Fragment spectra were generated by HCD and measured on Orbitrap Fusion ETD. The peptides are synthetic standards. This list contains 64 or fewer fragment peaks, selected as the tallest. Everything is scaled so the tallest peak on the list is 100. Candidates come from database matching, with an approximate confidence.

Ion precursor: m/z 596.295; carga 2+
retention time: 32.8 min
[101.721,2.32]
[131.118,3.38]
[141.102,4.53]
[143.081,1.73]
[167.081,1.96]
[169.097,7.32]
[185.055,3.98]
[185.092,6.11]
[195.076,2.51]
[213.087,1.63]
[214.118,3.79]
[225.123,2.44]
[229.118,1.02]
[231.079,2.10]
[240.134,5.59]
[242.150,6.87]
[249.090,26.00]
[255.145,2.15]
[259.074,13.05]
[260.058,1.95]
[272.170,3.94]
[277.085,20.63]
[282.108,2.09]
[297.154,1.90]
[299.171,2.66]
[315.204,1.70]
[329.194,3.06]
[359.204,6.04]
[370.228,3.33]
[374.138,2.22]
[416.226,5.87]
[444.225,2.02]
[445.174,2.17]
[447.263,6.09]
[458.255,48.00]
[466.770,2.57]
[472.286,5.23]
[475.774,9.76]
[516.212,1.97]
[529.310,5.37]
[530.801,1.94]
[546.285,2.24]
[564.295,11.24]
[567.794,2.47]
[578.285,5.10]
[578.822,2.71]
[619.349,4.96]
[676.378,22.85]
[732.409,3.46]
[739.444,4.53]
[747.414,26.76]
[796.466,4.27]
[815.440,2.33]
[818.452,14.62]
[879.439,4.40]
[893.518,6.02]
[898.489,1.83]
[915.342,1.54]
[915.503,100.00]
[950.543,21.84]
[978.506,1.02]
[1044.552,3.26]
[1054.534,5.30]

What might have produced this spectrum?
- M[Oxidation]EPAAGFLSPR (near certain)

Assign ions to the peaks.
- y(9), 915.50
- y(9)++, 458.26
- y(7), 747.41
- a(2), 249.09
- y(6), 676.38
- b(2), 277.09
- y(8), 818.45
- b(2)-H2O, 259.07
- prec-CH4SO++, 564.30
- int(PA), 169.10
- int(SP), 185.09
- y(3), 359.20
- int(PAA), 240.13
- y(4), 472.29
- y(5), 619.35
- int(PA-CO), 141.10
- y(2), 272.17
- y(10), 1044.55
- b(3), 374.14
- b(4), 445.17
- y(2)-NH3, 255.15
- int(PAAGF), 444.23
- b(5), 516.21
- int(SP-H2O), 167.08
- int(PAAG), 297.15
- int(AA), 143.08
- b(2)-CH4SO, 213.09

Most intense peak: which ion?
It is y(9) at m/z 915.503: the last 9 residues (PAAGFLSPR), charge 1+.

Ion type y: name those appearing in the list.
y2, y3, y4, y5, y6, y7, y8, y9 and y10.